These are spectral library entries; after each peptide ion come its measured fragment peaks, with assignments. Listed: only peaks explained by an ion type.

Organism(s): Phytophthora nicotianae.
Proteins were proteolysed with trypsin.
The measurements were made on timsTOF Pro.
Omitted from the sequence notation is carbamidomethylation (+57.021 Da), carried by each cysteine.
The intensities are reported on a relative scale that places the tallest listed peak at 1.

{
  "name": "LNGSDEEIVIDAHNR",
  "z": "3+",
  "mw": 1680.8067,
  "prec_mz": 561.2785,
  "masses": [285.157, 306.647, 355.157, 497.256, 524.777, 612.288, 708.356, 725.369, 745.307, 807.415, 824.438, 937.520, 1066.572, 1310.636, 1397.675, 1454.678, 1551.690],
  "heights": [0.037, 0.042, 0.089, 0.185, 0.047, 0.886, 0.097, 0.822, 0.200, 0.098, 1.000, 0.451, 0.052, 0.237, 0.037, 0.665, 0.286],
  "ann": ["b3", "y5++", "b4-NH3", "y4", "y9-H2O++", "y5", "y6-NH3", "y6", "b7", "y7-NH3", "y7", "y8", "y9", "y11", "y12", "y13", "y14-NH3"]
}
P(correct): 99%

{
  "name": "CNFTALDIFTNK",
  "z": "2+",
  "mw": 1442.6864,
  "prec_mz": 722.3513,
  "masses": [261.161, 275.085, 362.207, 394.159, 422.156, 509.273, 523.202, 576.214, 585.319, 622.359, 690.296, 737.386, 805.309, 822.355, 850.473, 918.416, 921.504, 935.425, 1022.560, 1151.595, 1169.620, 1443.696],
  "heights": [0.016, 0.068, 0.017, 0.022, 0.117, 0.094, 0.098, 0.067, 0.023, 0.043, 0.064, 0.252, 0.043, 0.060, 0.260, 0.053, 0.272, 0.083, 0.331, 0.015, 0.284, 1.000],
  "ann": ["y2", "b2", "y3", "a3", "b3", "y4", "b4", "b5-H2O", "y10++", "y5", "b6-NH3", "y6", "b7-NH3", "b7", "y7", "b8-NH3", "y8", "b8", "y9", "y10-H2O", "y10", "precursor"]
}
P(correct): 99%

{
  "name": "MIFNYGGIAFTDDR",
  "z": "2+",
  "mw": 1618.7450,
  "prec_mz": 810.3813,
  "masses": [245.134, 290.151, 392.202, 405.170, 425.184, 489.215, 538.265, 635.285, 641.316, 653.292, 669.310, 709.310, 724.328, 766.323, 783.353, 801.376, 837.414, 879.411, 894.437, 896.437, 951.456, 1228.565, 1375.640, 1619.758],
  "heights": [0.039, 0.043, 0.107, 0.033, 0.050, 0.045, 0.042, 0.055, 0.099, 0.293, 0.291, 0.032, 0.635, 0.085, 0.040, 0.043, 0.124, 0.025, 0.227, 0.094, 0.960, 0.285, 0.671, 1.000],
  "ann": ["b2", "y2", "b3", "y3", "FNY internal", "b4-NH3", "IFNY internal", "y5-H2O", "a5", "y5", "b5", "b6-NH3", "y6", "b7-NH3", "b7", "precursor-H2O++", "y7", "b8-NH3", "y8", "b8", "y9", "y11", "y12", "precursor"]
}
P(correct): 99%